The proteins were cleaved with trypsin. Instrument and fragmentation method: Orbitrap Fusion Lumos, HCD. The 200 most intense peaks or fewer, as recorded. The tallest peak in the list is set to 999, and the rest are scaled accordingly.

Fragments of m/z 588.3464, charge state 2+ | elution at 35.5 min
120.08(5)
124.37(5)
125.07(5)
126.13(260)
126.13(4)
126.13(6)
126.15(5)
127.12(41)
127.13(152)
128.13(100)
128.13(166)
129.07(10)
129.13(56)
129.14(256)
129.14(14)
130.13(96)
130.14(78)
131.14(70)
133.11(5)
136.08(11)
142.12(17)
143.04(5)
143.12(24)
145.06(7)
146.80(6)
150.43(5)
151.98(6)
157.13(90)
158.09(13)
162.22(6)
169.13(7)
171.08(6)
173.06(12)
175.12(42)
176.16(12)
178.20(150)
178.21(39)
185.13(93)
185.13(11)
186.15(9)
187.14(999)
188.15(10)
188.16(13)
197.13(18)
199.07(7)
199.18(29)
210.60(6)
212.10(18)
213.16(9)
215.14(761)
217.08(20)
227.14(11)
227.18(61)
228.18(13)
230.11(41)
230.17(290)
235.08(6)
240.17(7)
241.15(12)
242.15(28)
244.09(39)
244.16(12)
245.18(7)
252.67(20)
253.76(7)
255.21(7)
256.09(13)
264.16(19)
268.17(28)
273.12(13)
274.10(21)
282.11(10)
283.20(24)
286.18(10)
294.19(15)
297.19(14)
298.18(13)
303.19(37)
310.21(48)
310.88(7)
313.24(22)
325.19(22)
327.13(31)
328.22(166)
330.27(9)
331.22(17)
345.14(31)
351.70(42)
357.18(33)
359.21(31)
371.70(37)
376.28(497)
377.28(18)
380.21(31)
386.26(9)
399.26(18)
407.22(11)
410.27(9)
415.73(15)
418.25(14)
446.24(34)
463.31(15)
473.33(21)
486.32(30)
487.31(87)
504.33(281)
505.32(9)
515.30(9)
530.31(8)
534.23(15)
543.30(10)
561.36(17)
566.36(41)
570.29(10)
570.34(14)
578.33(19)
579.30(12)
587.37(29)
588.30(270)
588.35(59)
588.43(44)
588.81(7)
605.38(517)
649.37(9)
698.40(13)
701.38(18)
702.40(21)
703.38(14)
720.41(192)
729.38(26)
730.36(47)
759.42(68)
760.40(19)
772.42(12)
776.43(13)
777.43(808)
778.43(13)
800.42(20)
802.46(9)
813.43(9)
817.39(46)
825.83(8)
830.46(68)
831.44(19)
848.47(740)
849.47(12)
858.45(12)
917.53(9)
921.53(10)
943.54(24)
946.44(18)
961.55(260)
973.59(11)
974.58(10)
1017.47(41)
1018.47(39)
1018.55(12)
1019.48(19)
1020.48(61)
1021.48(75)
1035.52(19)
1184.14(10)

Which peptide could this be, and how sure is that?
TLLAGDTQK[TMT6plex]
How sure: high

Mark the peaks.
reporter = 126.13, reporter = 126.13, reporter = 126.13, reporter = 127.12, reporter = 127.13, reporter = 128.13, reporter = 128.13, int. AG = 129.07, reporter = 129.13, reporter = 129.14, reporter = 129.14, reporter = 130.13, reporter = 130.14, reporter = 131.14, int. GD-28 = 145.06, int. LA-28 = 157.13, int. GD = 173.06, int. LA = 185.13, a(2) = 187.14, a(2) isotope = 188.15, b(2)-18 = 197.13, int. DT-18 = 199.07, int. LL-28 = 199.18, int. TQ-18 = 212.10, b(2) = 215.14, int. DT = 217.08, int. LL = 227.18, int. LL isotope = 228.18, int. TQ = 230.11, whole tag = 230.17, int. LAG = 242.15, int. AGD = 244.09, int. GDT-18 = 256.09, int. GDT = 274.10, b(3)-18 = 310.21, int. DTQ-18 = 327.13, b(3) = 328.22, int. DTQ = 345.14, y(4)-18^2 = 351.70, int. LAGD = 357.18, y(1) = 376.28, y(1) isotope = 377.28, y(5)-18^2 = 380.21, b(4) = 399.26, y(6)-18^2 = 415.73, y(2)-18 = 486.32, y(2)-17 = 487.31, y(2) = 504.33, y(3)-18 = 587.37, y(3) = 605.38, y(4)-18 = 702.40, y(4)-17 = 703.38, y(4) = 720.41, y(5)-18 = 759.42, y(5)-17 = 760.40, a(8) = 772.42, y(5) = 777.43, y(5) isotope = 778.43, b(8) = 800.42, y(6)-18 = 830.46, y(6)-17 = 831.44, y(6) = 848.47, y(6) isotope = 849.47, y(7)-18 = 943.54, y(7) = 961.55

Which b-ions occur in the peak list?
b2, b3, b4 and b8.

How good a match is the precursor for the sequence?
The m/z should be 588.3453 in theory, so the error is +1.9 ppm.

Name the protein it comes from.
Microtubule-actin cross-linking factor 1, isoforms 6/7 (Macf1, Q69ZZ9), residues 2539 to 2547.